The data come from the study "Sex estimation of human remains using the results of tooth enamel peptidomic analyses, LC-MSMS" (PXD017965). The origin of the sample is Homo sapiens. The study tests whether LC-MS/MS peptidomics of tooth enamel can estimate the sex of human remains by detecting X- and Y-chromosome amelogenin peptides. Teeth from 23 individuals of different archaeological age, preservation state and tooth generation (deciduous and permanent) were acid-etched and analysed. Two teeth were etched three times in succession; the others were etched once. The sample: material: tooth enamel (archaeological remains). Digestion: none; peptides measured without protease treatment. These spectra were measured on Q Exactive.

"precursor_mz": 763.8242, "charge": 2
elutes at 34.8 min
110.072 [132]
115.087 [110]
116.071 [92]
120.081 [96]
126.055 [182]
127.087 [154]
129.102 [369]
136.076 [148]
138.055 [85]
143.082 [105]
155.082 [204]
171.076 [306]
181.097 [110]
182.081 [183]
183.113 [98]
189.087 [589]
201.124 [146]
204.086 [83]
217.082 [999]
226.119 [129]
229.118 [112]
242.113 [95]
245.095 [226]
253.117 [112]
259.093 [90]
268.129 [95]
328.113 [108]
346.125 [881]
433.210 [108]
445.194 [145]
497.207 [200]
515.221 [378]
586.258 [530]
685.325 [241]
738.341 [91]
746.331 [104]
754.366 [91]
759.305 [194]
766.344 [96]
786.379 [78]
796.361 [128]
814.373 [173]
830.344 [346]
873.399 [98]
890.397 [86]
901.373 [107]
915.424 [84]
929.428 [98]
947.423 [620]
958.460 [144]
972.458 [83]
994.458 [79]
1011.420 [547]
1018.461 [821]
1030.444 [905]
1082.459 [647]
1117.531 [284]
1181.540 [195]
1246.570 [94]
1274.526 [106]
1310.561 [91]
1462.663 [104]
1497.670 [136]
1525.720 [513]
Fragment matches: 136.076 is imm. Y; 182.081 is y1; 189.087 is a2; 201.124 is internal-EV-28; 217.082 is b2; 229.118 is internal-EV; 245.095 is internal-PM(ox); 253.117 is y2; 259.093 is internal-EE; 328.113 is b3-18; 346.125 is b3; 433.210 is y4-64; 445.194 is b4; 497.207 is y4; 786.379 is b8; 890.397 is y8-64; 915.424 is b9; 947.423 is y9-64; 1011.420 is y9; 1018.461 is y10-64; 1030.444 is b10; 1082.459 is y10; 1117.531 is y11-64; 1246.570 is y12-64; 1274.526 is b12; 1310.561 is y12
Best candidate: SEEVAGGREDPM(ox)AY [99%]
Modifications: oxidation on M12
Elemental formula: C62H95N17O26S
Mass error: -1.1 ppm
Explained intensity: 57%
From protein: Ameloblastin (AMBN, Q9NP70)
Measured neutral mass: 1525.634 Da
Residues the ladder does not order: S1-E2, G6-R8, P11-M12